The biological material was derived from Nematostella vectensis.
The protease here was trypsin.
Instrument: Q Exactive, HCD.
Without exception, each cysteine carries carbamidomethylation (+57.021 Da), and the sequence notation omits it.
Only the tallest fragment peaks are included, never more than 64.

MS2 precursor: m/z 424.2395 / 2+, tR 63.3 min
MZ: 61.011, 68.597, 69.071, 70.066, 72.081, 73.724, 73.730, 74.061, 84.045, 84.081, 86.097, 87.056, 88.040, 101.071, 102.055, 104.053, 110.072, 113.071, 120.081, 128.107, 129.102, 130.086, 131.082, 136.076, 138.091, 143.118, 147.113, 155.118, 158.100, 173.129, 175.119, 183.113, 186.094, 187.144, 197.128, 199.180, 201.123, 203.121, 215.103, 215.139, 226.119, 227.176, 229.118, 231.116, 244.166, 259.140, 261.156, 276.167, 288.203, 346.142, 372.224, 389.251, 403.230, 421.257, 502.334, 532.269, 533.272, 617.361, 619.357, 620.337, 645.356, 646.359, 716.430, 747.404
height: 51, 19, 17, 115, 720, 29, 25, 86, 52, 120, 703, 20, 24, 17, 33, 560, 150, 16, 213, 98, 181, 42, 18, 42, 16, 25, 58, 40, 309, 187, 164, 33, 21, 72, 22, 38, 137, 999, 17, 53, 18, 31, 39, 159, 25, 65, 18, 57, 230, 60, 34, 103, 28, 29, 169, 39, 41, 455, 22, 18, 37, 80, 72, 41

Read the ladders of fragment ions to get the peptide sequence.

Neutral precursor mass: 846.464 Da, from m/z 424.2395 at charge 2+.

The y ions, taken from the C-terminus, build up from water plus a proton (19.018):
y1 175.119: +156.101 = R
y2 276.167: +101.048 = T
y3 389.251: +113.084 = L/I
y4 502.334: +113.083 = L/I
y5 617.361: +115.027 = D
y6 716.430: +99.069 = V
Subtract the last y ion from the whole peptide (MH+): 131.04 = M

b ladder, read from the N-terminal end, beginning with a proton (1.007):
b2 231.116: +230.109 = a gap consistent with E + T, or M + V
b3 346.142: +115.026 = D

MVDIITR is the matched peptide, and its calculated mass is 846.463 Da. Telling L from I takes more than these masses.

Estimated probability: 99%
Interpreted peaks: 203.121 -> a_2+; 72.081 -> immonium V; 86.097 -> immonium L/I; 104.053 -> immonium M; 617.361 -> y_5+; 502.334 -> y_4+; 175.119 -> y_1+; 231.116 -> b_2+; 201.123 -> internal-DI-CO; 389.251 -> y_3+; 74.061 -> immonium T; 187.144 -> internal-IT-CO; 716.430 -> y_6+; 259.140 -> y_2-NH3+; 346.142 -> b_3+; 276.167 -> y_2+; 215.139 -> internal-IT; 229.118 -> internal-DI; 199.180 -> internal-II-CO; 372.224 -> y_3-NH3+; 227.176 -> internal-II; 88.040 -> immonium D; 197.128 -> internal-IT-H2O; 215.103 -> internal-VD